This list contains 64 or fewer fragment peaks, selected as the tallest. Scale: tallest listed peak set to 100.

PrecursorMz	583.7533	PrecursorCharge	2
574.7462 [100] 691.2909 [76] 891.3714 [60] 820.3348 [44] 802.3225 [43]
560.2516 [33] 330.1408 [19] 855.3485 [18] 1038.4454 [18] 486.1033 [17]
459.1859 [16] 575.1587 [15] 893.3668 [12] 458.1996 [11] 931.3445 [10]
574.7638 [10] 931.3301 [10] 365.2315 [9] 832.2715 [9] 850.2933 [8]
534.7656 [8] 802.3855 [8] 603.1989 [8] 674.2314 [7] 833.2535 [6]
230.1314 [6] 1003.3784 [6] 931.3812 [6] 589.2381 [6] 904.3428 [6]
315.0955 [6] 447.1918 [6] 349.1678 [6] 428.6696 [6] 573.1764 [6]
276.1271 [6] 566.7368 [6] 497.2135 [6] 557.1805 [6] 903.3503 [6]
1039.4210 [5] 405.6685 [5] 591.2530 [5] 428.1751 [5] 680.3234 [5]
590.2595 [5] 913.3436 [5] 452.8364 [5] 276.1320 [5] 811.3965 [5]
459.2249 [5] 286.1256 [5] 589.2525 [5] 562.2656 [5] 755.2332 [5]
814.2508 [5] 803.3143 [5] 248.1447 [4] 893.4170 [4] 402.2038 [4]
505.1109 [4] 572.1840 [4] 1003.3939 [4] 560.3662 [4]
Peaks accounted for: y4 = 560.2516; y5 +M = 691.2909; y6 +E = 820.3348; y7 +A = 891.3714; y8 +F = 1038.4454; b2 +QF = 276.1320; b6 = 850.2933; y6-H2O = 802.3225; y6-NH3 = 803.3143; b4-H2O = 458.1996; b4-NH3 = 459.1859; b6-H2O = 832.2715; b6-NH3 = 833.2535; b7-H2O = 931.3445; b8-NH3 = 1003.3784; p-H3PO4 2+ = 534.7656; p-H2O 2+ = 574.7462; internal AEMY(ph) = 575.1587
Proposed sequence: QFAEMY(ph)VAK - 99%
Modified residues: phosphorylation on Y6
Formula: C50H76N11O17PS
Theoretical neutral mass: 1165.4879 Da
Intensity explained: 61%
Cleavages seen: 6 of 8
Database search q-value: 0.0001
Protein's organism: Homo sapiens
Neutral mass: 1165.492 Da

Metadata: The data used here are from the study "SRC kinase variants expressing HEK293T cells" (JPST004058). In terms of species, the sample is from Homo sapiens. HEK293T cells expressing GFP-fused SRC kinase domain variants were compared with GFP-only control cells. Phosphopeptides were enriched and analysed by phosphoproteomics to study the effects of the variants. Experimental condition: strain: HEK293T; material: cell lysate; extract: TiO2 phosphopeptide enrichment. Protein digestion was performed with trypsin.